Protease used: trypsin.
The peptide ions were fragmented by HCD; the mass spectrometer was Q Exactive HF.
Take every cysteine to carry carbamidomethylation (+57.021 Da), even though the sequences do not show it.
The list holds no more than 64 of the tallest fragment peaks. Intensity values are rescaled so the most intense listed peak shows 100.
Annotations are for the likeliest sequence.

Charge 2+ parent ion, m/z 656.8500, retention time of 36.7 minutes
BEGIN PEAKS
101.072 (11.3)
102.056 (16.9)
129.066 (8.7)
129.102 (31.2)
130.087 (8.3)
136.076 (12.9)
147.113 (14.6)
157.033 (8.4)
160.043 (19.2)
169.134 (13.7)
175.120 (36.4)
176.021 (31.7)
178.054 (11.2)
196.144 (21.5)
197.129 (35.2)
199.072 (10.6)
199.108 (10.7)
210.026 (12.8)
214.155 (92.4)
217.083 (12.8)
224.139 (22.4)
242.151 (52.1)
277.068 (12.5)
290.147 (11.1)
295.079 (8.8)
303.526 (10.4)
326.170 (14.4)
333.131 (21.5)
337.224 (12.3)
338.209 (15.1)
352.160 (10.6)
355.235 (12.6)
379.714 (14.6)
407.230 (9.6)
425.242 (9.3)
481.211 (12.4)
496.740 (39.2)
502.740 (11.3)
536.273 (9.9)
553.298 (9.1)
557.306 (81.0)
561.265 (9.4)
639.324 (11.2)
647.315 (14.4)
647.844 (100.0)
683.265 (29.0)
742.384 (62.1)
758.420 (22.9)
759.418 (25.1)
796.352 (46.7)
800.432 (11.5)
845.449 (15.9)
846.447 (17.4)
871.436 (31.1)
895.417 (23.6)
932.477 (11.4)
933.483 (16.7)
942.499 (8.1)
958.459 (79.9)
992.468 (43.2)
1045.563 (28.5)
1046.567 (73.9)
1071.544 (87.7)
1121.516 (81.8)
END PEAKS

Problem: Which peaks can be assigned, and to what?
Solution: y1 +R at 175.12, y2 +D at 290.15, y5 +PAV at 557.31, y7 +GQ at 742.38, y8 +E at 871.44, y9 +S at 958.46, y10 +L at 1071.54, y10^2 at 536.27, b2 +QI at 242.15, b3 +L at 355.24, b2-H2O at 224.14, b3-H2O at 337.22, b3-NH3 at 338.21, b4-NH3 at 425.24, b5-H2O at 553.30, a1 at 101.07, a2 at 214.16, parent-H2O^2 at 647.84, int SE-H2O at 199.07, int SE at 217.08, imm(E) at 102.06

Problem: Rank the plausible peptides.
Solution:
- QILSEGQPAVDR: near certain